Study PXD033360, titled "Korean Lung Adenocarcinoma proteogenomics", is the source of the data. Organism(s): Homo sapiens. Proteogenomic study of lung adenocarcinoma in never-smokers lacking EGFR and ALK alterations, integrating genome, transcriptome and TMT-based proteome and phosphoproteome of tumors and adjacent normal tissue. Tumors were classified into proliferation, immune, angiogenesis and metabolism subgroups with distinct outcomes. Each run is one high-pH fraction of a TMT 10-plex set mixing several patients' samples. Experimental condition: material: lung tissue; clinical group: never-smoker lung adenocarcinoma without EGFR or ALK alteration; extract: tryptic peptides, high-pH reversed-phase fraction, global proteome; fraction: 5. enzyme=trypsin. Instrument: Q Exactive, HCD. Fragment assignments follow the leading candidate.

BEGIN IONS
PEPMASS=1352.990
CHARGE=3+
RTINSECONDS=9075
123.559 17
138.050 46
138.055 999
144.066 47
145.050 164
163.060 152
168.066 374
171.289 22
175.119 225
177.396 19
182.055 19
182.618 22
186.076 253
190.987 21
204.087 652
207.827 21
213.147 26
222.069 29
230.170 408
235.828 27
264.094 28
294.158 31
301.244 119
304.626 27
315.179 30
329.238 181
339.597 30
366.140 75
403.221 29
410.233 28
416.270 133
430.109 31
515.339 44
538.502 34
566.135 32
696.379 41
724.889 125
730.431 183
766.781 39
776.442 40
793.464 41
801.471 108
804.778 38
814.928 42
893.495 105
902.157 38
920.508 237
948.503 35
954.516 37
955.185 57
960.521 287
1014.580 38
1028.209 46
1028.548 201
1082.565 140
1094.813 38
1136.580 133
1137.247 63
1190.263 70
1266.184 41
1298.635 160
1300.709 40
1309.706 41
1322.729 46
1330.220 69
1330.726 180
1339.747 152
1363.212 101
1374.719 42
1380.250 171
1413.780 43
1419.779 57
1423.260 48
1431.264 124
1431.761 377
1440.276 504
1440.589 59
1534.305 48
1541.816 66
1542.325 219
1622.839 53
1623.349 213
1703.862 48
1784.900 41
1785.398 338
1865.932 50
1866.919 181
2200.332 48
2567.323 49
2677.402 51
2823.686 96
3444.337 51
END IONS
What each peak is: 175.119 [y1 +R]; 793.464 [y6]; 696.379 [y11^2]; 724.889 [y12^2 +G]; 329.238 [b1 +[TMT6plex]-V]; 416.270 [b2 +S]; 515.339 [b3 +V]; 730.431 [b5 +NT]; 801.471 [b6 +A]; 1014.580 [b8 +NV]; 776.442 [y6-NH3]; 1374.719 [y11-NH3]; 301.244 [a1]; 138.055 [HexNAc fragment]; 144.066 [HexNAc fragment]; 168.066 [HexNAc-2H2O]; 186.076 [HexNAc-H2O]; 204.087 [HexNAc]; 366.140 [HexHexNAc]; 960.521 [Y1^3]; 1028.209 [Y2^3]; 1190.263 [Y5^3]; 1440.276 [Y1^2]; 1541.816 [Y2^2]; 1622.839 [Y3^2]; 1703.862 [Y4^2]; 1784.900 [Y5^2]; 230.170 [whole tag]; 1028.548 [Y2^3 M+1]; 1542.325 [Y2^2 M+1]; 1623.349 [Y3^2 M+1]; 1785.398 [Y5^2 M+1]
Putative IDs:
  [TMT6plex]-VSVNTAN[Glycan:HexNAc2Hex6]VTLGPQLMEVTVYRR with an M+2 precursor, probability 0.90
Mods: a TMT 6/10/11-plex tag on the N-terminus and an N-glycan of composition HexNAc2Hex6 on N7
Molecular formula: C166[13C]4H285N34[15N]O75S
Calculated monoisotopic mass: 4053.9389 Da
Explained intensity: 60%
Measured neutral mass: 4055.948 Da (M+2 peak)